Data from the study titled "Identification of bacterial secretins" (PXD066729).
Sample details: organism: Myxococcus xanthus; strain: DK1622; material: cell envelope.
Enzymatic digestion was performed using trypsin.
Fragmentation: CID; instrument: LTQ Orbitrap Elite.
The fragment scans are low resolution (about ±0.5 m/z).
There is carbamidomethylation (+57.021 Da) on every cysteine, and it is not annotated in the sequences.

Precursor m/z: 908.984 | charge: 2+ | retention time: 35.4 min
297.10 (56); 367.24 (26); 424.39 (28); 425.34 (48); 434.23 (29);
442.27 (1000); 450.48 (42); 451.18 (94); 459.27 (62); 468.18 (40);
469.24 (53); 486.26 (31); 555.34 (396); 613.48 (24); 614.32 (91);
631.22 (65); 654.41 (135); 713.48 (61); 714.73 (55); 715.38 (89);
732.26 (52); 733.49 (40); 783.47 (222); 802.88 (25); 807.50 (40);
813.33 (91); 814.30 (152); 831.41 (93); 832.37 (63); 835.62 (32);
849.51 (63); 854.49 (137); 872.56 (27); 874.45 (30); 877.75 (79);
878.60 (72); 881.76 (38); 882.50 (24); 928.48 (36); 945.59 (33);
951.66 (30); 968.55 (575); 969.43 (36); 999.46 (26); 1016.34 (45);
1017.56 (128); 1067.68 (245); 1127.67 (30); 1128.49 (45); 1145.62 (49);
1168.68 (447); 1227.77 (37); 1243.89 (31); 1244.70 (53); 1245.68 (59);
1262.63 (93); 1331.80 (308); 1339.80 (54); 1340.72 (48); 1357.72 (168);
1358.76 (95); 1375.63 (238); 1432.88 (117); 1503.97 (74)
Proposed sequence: QGQATYTVNAEVIPGLR, probability 99%
Theoretical neutral mass: 1815.9479 Da
Explained intensity: 74%
Bonds covered: 10 of 16
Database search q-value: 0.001
Observed mass: 1815.953 Da
Residues whose order the peaks leave open: Q1-A4, P14-R17
Fragment ions: 297.10 b3-NH3 | 367.24 b4-H2O | 425.34 y4-NH3 | 442.27 y4 | 468.18 b5-H2O | 469.24 b5-NH3 | 486.26 b5 | 555.34 y5 | 631.22 b6-H2O | 654.41 y6 | 732.26 b7-H2O | 783.47 y7 | 831.41 b8-H2O | 849.51 b8 | 854.49 y8 | 968.55 y9 | 969.43 y9 13C | 1017.56 b10-NH3 | 1067.68 y10 | 1145.62 b11-H2O | 1168.68 y11 | 1244.70 b12-H2O | 1245.68 b12-NH3 | 1262.63 b12 | 1331.80 y12 | 1357.72 b13-H2O | 1358.76 b13-H2O 13C | 1375.63 b13 | 1432.88 y13